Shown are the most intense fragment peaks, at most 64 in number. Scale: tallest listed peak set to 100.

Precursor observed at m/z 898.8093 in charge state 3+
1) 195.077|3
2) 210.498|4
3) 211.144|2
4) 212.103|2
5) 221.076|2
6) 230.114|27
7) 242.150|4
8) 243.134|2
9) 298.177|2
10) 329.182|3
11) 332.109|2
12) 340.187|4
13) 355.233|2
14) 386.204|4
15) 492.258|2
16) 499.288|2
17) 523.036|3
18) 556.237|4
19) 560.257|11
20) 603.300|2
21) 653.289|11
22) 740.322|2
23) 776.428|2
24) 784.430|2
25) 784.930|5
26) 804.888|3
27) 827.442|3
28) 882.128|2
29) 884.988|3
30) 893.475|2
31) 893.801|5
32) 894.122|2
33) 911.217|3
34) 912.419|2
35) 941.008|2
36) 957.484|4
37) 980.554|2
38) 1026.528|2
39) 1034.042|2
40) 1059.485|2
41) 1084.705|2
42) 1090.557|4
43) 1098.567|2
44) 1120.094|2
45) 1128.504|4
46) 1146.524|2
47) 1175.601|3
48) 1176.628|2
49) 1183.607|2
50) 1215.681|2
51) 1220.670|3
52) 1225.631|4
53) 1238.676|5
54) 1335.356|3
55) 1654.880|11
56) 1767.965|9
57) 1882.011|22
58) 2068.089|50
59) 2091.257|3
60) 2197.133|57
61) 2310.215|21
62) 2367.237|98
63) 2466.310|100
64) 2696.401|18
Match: TQVGIEWNLSPVGRVTPKEWRNQ
Match probability: 90%
Lower-ranked matches: none close
Theoretical neutral mass: 2693.4038 Da; Share of listed intensity explained: 10%; Bonds covered: 10 of 22; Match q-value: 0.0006; Protein: Cytochrome c oxidase subunit 7B, mitochondrial (COX7B, P24311); Protein positions: 58-80
Interpreted peaks: 212.103 b2-H2O, 230.114 b2, 329.182 b3, 386.204 b4, 499.288 b5, 603.300 y4, 827.442 y14²⁺, 941.008 y16²⁺, 957.484 y7, 1034.042 y17²⁺, 1098.567 y18²⁺, 1225.631 b11

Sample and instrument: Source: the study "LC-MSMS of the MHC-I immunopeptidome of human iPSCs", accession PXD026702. Sampled organism(s): Homo sapiens. Conditions of this sample: strain: Fibro-iPSC; material: cells; treatment: untreated; extract: MHC class I immunoprecipitation (W6/32). The experiment did not involve protease digestion of the sample. The data come from Q Exactive HF.